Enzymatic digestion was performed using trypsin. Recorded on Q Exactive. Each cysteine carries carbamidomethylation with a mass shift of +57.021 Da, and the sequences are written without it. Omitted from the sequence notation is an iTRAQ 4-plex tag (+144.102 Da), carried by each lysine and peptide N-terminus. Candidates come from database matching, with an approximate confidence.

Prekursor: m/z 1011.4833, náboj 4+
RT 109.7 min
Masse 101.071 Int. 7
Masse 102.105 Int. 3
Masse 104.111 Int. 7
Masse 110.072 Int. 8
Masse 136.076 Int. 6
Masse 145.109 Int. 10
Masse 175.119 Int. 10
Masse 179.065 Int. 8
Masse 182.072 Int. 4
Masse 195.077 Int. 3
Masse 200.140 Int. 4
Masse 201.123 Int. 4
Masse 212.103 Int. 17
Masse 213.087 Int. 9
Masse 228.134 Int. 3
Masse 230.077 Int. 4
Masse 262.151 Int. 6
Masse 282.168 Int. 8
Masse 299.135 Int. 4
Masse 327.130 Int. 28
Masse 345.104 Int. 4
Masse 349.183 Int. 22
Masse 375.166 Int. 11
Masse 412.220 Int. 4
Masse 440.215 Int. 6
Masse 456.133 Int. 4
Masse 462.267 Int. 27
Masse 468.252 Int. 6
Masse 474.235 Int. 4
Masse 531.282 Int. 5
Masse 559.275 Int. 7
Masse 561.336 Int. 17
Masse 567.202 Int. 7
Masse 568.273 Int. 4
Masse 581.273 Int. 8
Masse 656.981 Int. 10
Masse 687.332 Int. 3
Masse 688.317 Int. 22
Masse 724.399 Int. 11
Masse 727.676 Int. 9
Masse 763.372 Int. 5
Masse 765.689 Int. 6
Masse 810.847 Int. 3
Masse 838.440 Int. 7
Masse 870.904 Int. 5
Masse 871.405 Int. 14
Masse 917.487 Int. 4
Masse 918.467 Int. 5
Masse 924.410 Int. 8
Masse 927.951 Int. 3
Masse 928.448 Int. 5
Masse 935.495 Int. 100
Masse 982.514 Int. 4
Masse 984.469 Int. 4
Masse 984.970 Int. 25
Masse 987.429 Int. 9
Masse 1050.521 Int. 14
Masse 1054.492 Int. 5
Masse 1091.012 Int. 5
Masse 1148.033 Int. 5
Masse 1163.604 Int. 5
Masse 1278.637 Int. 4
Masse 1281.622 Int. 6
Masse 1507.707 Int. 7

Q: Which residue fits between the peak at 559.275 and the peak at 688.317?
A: Observed difference: 129.042. Matching residue: glutamine (Q) with deamidation. Residue mass: 129.043.

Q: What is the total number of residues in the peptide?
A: Its length is 34 residues.

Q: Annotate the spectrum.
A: y1 at 175.12, y2 at 262.15, y3 at 349.18, y4 at 462.27, y5 at 561.34, y6 at 724.40, y7 at 838.44, y8 at 935.50, y8²⁺ at 468.25, y9 at 1050.52, y10 at 1163.60, y11 at 1278.64, y14 at 1507.71, b1 at 282.17, b4 at 559.28, b5 at 688.32, b8 at 987.43, b11²⁺ at 763.37, b13²⁺ at 871.41, b13³⁺ at 581.27, b14²⁺ at 927.95, b15²⁺ at 984.97, b15³⁺ at 656.98, b17²⁺ at 1091.01, b17³⁺ at 727.68, b18²⁺ at 1148.03, b18³⁺ at 765.69, y8-H2O at 917.49, y8-NH3 at 918.47, a4 at 531.28, int LN-CO at 200.14, int LS at 201.12, int NP at 212.10, int PD at 213.09, int LN at 228.13, int DN at 230.08, int NPD at 327.13, int GGDD at 345.10, int PNY at 375.17, int DLNP at 440.22, int PNYV at 474.24, int PDNLQ at 568.27, Imm-Q at 101.07, Imm-H at 110.07, Imm-Y at 136.08, whole tag at 145.11, b14²⁺ iso1 at 928.45

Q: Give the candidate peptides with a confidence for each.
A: HGGYQ(deam)PSDEHKTDLNPDNLQGGDDLDPNYVLSSR
Assignment confidence: 0.98

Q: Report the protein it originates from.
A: Creatine kinase B-type (Ckb, Q04447), residues 97 to 130.